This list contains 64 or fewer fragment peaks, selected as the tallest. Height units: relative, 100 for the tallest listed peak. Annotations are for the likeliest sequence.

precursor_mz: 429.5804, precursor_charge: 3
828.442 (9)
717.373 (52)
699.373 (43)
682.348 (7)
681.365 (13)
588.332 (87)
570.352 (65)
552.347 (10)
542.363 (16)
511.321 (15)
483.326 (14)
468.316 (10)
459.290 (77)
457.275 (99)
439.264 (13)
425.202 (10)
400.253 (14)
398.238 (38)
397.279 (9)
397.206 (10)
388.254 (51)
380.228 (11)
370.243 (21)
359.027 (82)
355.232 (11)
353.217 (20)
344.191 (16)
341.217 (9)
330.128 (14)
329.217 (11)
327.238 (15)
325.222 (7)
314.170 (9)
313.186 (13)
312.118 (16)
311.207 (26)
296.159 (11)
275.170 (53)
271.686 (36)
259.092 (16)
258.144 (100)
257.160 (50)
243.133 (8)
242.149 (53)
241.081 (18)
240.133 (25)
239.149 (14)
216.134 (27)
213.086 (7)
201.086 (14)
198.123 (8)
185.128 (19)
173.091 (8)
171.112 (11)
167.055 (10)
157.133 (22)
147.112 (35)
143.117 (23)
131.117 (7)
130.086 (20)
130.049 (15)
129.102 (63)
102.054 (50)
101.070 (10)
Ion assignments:
147.112: y1 +K
275.170: y2 +Q
388.254: y3 +L
459.290: y4 +A
588.332: y5 +E
717.373: y6 +E
216.134: b2 +SK
329.217: b3 +L
400.253: b4 +A
457.275: b5 +G
828.442: b8 +LEE
129.102: y1-18
130.086: y1-17
257.160: y2-18
258.144: y2-17
370.243: y3-18
198.123: b2-18
311.207: b3-18
439.264: b5-18
552.347: b6-18
143.117: internal GL-28
157.133: internal LA-28
171.112: internal GL
173.091: internal EA-28
185.128: internal LA
201.086: internal EA
241.081: internal EE-18
242.149: internal LQ
243.133: internal LE
259.092: internal EE
296.159: internal EAL-18
312.118: internal EEA-18
313.186: internal ALQ
314.170: internal EAL
330.128: internal EEA
355.232: internal LAGL
101.070: imm Q
102.054: imm E
First choice: SKLAGLEEALQK
Confidence: near certain, 99%
Modified residues: none | Chemical formula: C56H99N15O19 | Calculated mass: 1285.7242 Da | Backbone bonds with an ion: 10 of 11 | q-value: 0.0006 | Observed mass: 1285.719 Da | Order taken from the database: S1-K2

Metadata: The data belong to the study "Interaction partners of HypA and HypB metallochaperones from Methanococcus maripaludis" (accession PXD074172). Sampled organism(s): Methanococcus maripaludis. The proteins underwent trypsin digestion. Instrument for these spectra: Orbitrap Fusion Lumos.